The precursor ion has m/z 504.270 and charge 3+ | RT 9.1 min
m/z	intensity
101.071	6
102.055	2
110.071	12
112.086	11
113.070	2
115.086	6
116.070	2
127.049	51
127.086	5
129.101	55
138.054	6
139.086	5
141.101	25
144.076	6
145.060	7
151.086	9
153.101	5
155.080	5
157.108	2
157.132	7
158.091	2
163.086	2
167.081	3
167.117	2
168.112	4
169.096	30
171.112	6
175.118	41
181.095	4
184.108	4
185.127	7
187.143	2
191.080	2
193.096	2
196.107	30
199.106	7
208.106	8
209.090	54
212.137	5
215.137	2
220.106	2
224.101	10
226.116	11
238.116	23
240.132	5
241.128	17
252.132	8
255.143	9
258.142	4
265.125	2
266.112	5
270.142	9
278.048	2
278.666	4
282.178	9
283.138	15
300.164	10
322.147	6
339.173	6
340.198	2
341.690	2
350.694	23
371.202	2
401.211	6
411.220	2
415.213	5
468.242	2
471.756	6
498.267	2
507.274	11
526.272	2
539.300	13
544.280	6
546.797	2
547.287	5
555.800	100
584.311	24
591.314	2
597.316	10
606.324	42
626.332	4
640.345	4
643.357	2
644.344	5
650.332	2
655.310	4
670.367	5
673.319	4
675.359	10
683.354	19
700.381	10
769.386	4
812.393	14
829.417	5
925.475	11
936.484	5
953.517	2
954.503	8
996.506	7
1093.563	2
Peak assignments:
175.118  y1+
278.666  y4++
643.357  y5+
700.381  y6+
350.694  y6++
829.417  y7+
415.213  y7++
471.756  y8++
507.274  y9++
555.800  y10++
606.324  y11++
670.367  y12++
300.164  b2+
401.211  b3+
498.267  b4+
157.108  y1-H2O+
158.091  y1-NH3+
539.300  y4-NH3+
626.332  y5-NH3+
683.354  y6-NH3+
341.690  y6-H2O++
812.393  y7-NH3+
925.475  y8-NH3+
996.506  y9-NH3+
1093.563  y10-NH3+
546.797  y10-H2O++
547.287  y10-NH3++
597.316  y11-H2O++
283.138  b2-NH3+
144.076  a1+
127.049  int(GS-H2O)
141.101  int(PA-CO)
145.060  int(GS)
157.132  int(AL-CO)
169.096  int(PA)
171.112  int(TP-CO)
181.095  int(TP-H2O)
185.127  int(AL)
199.106  int(TP)
226.116  int(PQ)
252.132  int(TPA-H2O)
270.142  int(TPA)
282.178  int(PAL)
411.220  int(PALE)
468.242  int(PALEG)
101.071  imm(Q)
102.055  imm(E)
112.086  imm(R-NH3)
Proposed sequence: [Carbamidomethyl]-NKTPALEGSPQRR
Probability: 75%
Alternative assignments: NK[Carbamidomethyl]TPALEGSPQRR (15%)
The site of the modification is ambiguous.
From protein: Small ribosomal subunit protein uS12 (rpsL, P0A4A3); Neutral mass: 1509.788 Da

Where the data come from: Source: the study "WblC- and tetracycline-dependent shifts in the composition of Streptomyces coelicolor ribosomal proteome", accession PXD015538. The sample was obtained from Streptomyces coelicolor A3(2). The sample: strain: A3(2); material: 70S ribosome fraction; genotype: wild type; treatment: untreated. Cleaved with trypsin. Fragmentation: HCD; instrument: Q Exactive.